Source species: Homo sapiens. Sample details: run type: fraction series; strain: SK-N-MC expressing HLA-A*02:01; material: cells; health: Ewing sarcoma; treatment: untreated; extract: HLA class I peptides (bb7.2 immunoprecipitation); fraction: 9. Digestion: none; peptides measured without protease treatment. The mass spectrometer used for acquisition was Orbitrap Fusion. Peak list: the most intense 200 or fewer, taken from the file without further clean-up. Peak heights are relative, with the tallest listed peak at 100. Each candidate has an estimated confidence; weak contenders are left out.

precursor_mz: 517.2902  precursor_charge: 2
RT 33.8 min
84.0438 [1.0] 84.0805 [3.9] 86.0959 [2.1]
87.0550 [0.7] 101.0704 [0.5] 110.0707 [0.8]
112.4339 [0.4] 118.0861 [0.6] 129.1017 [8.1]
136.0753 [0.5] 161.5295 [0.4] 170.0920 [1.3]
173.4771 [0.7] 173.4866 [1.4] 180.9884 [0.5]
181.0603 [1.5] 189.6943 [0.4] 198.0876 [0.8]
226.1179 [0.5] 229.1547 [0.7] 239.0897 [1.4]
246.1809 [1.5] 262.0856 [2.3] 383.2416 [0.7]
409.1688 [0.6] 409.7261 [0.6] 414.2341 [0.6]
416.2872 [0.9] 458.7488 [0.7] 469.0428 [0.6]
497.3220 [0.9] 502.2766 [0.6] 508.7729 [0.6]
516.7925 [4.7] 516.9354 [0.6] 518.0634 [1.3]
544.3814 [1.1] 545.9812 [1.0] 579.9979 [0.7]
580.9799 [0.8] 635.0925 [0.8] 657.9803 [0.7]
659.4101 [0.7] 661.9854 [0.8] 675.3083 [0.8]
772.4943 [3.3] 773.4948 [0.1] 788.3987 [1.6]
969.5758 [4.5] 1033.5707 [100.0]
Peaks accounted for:
1033.57 → p+
84.08 → immonium K-NH3
772.49 → y7+
262.09 → b2+
86.10 → immonium L/I
788.40 → b7+
246.18 → y2+
544.38 → y5+
416.29 → y4+
198.09 → b2-CH4SO+
675.31 → b6+
659.41 → y6+
229.15 → y2-NH3+
458.75 → b8++
87.06 → a1+
508.77 → p-NH3++
118.09 → y1+
773.49 → y7+ M+1
Proposed sequence: NM(ox)LDKGIKV - 0.90
Elemental formula: C44H80N12O14S
Calculated monoisotopic mass: 1032.5638 Da
Mass error: +2.0 ppm
Intensity explained: 75%
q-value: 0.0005
Source protein: Protein FAM118B (FAM118B, Q9BPY3)
Residues: 292-300
Observed mass: 1032.566 Da